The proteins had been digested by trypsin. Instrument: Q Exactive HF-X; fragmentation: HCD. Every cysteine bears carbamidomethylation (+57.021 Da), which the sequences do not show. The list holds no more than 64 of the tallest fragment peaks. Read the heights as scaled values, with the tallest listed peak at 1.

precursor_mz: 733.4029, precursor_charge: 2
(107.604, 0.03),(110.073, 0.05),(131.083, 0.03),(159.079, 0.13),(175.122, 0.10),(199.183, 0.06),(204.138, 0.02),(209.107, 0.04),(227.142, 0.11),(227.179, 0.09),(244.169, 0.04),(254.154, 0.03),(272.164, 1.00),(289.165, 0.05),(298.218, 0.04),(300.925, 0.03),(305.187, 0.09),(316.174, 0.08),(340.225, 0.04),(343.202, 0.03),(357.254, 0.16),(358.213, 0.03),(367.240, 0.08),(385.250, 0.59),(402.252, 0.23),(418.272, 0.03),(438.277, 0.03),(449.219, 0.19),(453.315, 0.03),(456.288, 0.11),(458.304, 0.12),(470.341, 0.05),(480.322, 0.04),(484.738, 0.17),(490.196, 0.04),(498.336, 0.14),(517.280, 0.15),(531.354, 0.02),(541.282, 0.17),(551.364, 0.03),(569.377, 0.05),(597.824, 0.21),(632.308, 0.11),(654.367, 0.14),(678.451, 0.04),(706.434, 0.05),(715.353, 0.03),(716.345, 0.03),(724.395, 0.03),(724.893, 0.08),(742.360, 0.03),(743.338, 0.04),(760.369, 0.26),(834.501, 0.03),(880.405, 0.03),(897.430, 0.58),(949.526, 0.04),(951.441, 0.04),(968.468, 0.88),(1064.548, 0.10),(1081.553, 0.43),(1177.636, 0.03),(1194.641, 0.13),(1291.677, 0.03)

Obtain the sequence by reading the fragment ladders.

Since the precursor at m/z 733.4029 has charge 2+, its neutral mass is 1464.791 Da.

The y ladder begins at 19.018 (water plus a proton) and is read from the C-terminus:
y1 175.122: +156.104 = R
y2 289.165: +114.043 = N
y3 402.252: +113.087 = L/I
y4 517.280: +115.028 = D
y5 632.308: +115.028 = D
y6 760.369: +128.061 = Q
y7 897.430: +137.061 = H
y8 968.468: +71.038 = A
y9 1081.553: +113.085 = L/I
y10 1194.641: +113.088 = L/I
Interval from the last y ion to the full peptide (MH+): 271.16 = residues not identified by this step

b series, read from the N-terminus, starting from a proton (1.007):
b2 159.079: +158.072 = a gap that may be A + S, or G + T (this step gives no order)
b3 272.164: +113.085 = L/I
b4 385.250: +113.086 = L/I
b5 498.336: +113.086 = L/I
b6 569.377: +71.041 = A
b7 706.434: +137.057 = H
b8 834.501: +128.067 = Q
b9 949.526: +115.025 = D
b10 1064.548: +115.022 = D
b11 1177.636: +113.088 = L/I
b12 1291.677: +114.041 = N
Gap from the last b ion to MH+ - H2O: 156.11 = R

These singly charged ions give only part of the sequence: [158.072]LLLAHQDDLNR. Any L could be I.

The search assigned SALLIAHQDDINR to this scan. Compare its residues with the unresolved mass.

Gap 158.072 -> SA (158.069)
Peptide mass: 1464.768 Da (calculated).

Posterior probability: 99%
Peak annotations: y1 (175.122) | y2 (289.165) | y3 (402.252) | y4 (517.280) | y5 (632.308) | y6 (760.369) | y7 (897.430) | y7 2+ (449.219) | y8 (968.468) | y8 2+ (484.738) | y9 (1081.553) | y9 2+ (541.282) | y10 (1194.641) | y10 2+ (597.824) | y11 2+ (654.367) | b2 (159.079) | b3 (272.164) | b4 (385.250) | b5 (498.336) | b6 (569.377) | b7 (706.434) | b8 (834.501) | b9 (949.526) | b10 (1064.548) | b11 (1177.636) | b12 (1291.677) | y6-H2O (742.360) | y6-NH3 (743.338) | y7-NH3 (880.405) | y8-NH3 (951.441) | b3-H2O (254.154) | b4-H2O (367.240) | b5-H2O (480.322) | b6-H2O (551.364) | a2 (131.083) | a3 (244.169) | a4 (357.254) | a5 (470.341) | prec-H2O 2+ (724.395) | prec-NH3 2+ (724.893) | internal LL-CO (199.183) | internal AH (209.107) | internal LL (227.179) | internal ALL (298.218) | imm(H) (110.073)